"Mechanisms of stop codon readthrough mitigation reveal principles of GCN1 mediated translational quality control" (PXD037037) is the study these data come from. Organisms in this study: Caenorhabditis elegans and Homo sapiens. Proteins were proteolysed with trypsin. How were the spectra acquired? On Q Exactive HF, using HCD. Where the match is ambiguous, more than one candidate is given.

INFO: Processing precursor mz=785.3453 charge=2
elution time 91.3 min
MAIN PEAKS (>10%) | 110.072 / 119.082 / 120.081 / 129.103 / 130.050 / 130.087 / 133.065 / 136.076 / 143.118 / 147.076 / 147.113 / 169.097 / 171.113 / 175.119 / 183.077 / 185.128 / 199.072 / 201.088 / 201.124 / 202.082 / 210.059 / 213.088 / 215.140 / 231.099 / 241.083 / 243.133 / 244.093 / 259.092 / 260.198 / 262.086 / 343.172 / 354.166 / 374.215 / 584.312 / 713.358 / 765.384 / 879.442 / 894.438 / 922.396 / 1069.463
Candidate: EELEFDC(+57.02)ANSDLK (90%)
Modified residues: carbamidomethylation on C7
Chemical formula: C65H100N16O27S
Mass error: +6.1 ppm
Intensity explained: 33%
Bond coverage: 5 of 12
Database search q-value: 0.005
Organism: Caenorhabditis elegans
Observed mass: 1568.676 Da
Residues whose order the peaks leave open: L3-E4, D6-D11
Ions assigned:
mz,ion
120.081,imm(F)
129.103,y1-H2O
130.087,y1-NH3
147.113,y1
231.099,a2
241.083,b2-H2O
259.092,b2
260.198,y2
354.166,b3-H2O
922.396,y8
1069.463,y9